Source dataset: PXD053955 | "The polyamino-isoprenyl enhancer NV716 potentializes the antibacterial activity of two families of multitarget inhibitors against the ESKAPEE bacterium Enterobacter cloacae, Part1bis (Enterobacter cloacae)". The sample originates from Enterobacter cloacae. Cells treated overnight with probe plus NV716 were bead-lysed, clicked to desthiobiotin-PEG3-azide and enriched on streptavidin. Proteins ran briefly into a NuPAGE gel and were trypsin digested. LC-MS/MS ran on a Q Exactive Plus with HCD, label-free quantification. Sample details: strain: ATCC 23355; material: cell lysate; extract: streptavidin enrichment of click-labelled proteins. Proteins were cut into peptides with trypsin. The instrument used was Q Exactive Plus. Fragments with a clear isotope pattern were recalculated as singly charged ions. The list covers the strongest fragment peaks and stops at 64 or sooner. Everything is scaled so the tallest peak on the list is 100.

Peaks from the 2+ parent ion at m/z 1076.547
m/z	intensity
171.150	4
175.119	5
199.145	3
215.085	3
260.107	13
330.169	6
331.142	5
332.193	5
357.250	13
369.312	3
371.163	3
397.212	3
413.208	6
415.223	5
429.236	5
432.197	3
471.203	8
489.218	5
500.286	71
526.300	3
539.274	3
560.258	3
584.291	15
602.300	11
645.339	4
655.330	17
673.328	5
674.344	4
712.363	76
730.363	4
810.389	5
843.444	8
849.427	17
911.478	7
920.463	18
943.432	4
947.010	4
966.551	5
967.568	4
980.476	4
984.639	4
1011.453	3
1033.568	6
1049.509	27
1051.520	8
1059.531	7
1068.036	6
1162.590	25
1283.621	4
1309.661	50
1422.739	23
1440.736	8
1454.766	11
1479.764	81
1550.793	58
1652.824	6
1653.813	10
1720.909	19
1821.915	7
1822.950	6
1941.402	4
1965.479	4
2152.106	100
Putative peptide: AGMATGLAGLFIEAHPDPANAK
Match probability: 99%
Elemental formula: C95H150N26O29S
Backbone bonds with an ion: 15 of 21
Neutral mass: 2151.079 Da
Residues whose order the peaks leave open: A1-M3, P16-D17, P18-A19, N20-K22
Peak identities: 332.193 [y3] | 500.286 [y5] | 712.363 [y7] | 849.427 [y8] | 920.463 [y9] | 1049.509 [y10] | 1162.590 [y11] | 1309.661 [y12] | 655.330 [y12++] | 1422.739 [y13] | 1479.764 [y14] | 1550.793 [y15] | 1720.909 [y17] | 911.478 [y18++] | 947.010 [y19++] | 260.107 [b3] | 331.142 [b4] | 432.197 [b5] | 489.218 [b6] | 602.300 [b7] | 673.328 [b8] | 730.363 [b9] | 843.444 [b10] | 1440.736 [b15] | 1652.824 [b17] | 471.203 [b6-H2O] | 584.291 [b7-H2O] | 645.339 [a8] | 1068.036 [p-NH3++] | 2152.106 [p] | 1653.813 [b17 13C]